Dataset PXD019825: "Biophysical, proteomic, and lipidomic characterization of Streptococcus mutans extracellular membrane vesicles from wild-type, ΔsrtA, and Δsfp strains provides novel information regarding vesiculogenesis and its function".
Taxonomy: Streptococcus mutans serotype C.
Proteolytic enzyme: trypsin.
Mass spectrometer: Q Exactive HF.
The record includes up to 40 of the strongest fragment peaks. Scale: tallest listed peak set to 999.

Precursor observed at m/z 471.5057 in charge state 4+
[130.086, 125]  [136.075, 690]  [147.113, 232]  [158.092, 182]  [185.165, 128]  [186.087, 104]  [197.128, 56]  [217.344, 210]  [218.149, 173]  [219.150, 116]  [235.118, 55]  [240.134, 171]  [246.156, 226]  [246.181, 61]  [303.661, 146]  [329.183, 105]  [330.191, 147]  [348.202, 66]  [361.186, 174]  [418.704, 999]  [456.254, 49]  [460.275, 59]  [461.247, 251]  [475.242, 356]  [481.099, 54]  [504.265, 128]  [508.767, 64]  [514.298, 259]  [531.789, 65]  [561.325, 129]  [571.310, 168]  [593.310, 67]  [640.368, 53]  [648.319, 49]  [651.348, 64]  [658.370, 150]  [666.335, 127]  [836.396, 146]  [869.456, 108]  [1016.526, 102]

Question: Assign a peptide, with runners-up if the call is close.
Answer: ARIDHQDLLYPTLEAK
Probability correct: 0.99

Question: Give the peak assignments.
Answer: 418.704 = b7^2; 136.075 = Imm-Y; 475.242 = b8^2; 147.113 = y1; 361.186 = b6^2; 218.149 = y2; 658.370 = y6; 836.396 = b7; 561.325 = y5; 130.086 = y1-17; 329.183 = y3-18; 593.310 = b5; 531.789 = b9^2; 460.275 = y4; 640.368 = y6-18; 456.254 = b4

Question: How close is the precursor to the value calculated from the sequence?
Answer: Error in ppm: -0.6 (calculated m/z 471.5060).